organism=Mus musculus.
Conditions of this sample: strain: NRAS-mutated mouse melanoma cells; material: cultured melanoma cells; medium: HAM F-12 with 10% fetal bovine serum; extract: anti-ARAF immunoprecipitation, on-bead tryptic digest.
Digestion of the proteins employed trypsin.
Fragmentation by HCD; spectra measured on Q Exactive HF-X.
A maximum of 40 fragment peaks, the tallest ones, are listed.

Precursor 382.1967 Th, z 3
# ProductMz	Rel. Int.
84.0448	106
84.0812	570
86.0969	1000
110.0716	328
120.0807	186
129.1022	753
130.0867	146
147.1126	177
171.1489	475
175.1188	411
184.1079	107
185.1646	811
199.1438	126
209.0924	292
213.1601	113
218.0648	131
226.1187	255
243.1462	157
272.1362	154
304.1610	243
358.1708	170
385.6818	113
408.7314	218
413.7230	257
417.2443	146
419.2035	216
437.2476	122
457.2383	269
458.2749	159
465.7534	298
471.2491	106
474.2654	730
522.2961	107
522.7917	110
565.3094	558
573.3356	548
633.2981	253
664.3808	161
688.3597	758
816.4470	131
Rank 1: RDFVDHLDK, probability 0.99
PTMs: none
Elemental formula: C50H77N15O16
Error: +0.9 ppm
Backbone bonds with an ion: 5 of 8
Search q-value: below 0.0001
Protein: Beta-arrestin-2 (Arrb2, Q91YI4)
Location: 26-34
Taxon: Mus musculus
Order not fixed by the main ion series: R1-D2, V4-D5, L7-D8
Marked peaks:
147.1126 y1+
272.1362 b2+
419.2035 b3+
633.2981 b5+
385.6818 b6++
129.1022 y1-H2O+
130.0867 y1-NH3+
84.0812 imm K-NH3
86.0969 imm L/I
110.0716 imm H
120.0807 imm F
Likely also present: VINKDVGIER (3+, m/z 381.56): y1+ 175.1188, b2+ 213.1601, y2+ 304.1610, y3+ 417.2443, y4+ 474.2654, y5+ 573.3356, y6+ 688.3597